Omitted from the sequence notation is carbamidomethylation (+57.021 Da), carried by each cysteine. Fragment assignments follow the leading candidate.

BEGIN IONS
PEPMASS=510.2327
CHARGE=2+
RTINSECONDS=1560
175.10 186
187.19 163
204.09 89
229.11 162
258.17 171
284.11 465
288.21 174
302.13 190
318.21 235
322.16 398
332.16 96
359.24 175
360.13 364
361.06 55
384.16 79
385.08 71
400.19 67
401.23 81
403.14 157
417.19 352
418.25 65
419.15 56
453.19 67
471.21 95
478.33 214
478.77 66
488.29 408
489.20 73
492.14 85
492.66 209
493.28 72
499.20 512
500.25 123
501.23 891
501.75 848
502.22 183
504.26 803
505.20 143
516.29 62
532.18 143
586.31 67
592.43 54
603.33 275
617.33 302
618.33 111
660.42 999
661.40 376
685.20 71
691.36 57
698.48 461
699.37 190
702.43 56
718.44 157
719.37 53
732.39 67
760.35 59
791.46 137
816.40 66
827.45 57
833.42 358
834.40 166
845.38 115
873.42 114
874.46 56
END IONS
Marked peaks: 175.10 [y1 +R], 288.21 [y2 +L], 359.24 [y3 +A], 488.29 [y4 +E], 617.33 [y5 +E], 718.44 [y6 +T], 833.42 [y7 +D], 417.19 [y7++], 187.19 [b2 +AD], 302.13 [b3 +D], 403.14 [b4 +T], 532.18 [b5 +E], 732.39 [b7 +EA], 845.38 [b8 +L], 816.40 [y7-NH3], 284.11 [b3-H2O], 827.45 [b8-H2O], 501.23 [parent-H2O++], 489.20 [y4 iso1], 618.33 [y5 iso1], 719.37 [y6 iso1], 834.40 [y7 iso1]
Sequence: ADDTEEALR, 99%
Molecular formula: C40H66N12O19
Theoretical neutral mass: 1018.4567 Da
Error: -5.8 ppm
Matched intensity: 36%
Cleavages seen: 7 of 8
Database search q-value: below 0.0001
Residues the ladder does not order: A1-D2

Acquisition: The sample analysed here came from Prymnesium parvum. Recorded for this sample: strain: 12B1; material: lyophilized cell pellet; extract: tryptic peptides (urea/SDS lysate). Enzymatic digestion was performed using trypsin. The instrument was Orbitrap Fusion, and the fragmentation method was CID. Fragments were measured at unit resolution, so match them within 0.5 m/z.